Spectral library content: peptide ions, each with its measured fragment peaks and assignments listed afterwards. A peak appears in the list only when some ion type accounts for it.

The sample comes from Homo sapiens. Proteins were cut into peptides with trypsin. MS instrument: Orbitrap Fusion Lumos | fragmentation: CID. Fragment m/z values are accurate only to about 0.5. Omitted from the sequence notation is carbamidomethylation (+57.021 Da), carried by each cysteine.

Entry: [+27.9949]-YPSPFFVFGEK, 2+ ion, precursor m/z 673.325
289.18 3 b2
348.21 3 a3
376.18 5 b3
445.16 6 a4
463.26 3 y4-NH3
480.32 6 y4
485.93 11 y8++
578.10 17 y10++
620.38 5 b5
664.51 100 precursor-H2O++
726.45 4 y6
767.39 5 b6
866.44 5 b7
970.59 23 y8
971.59 13 y8 M+1
1057.70 3 y9
How sure: 90%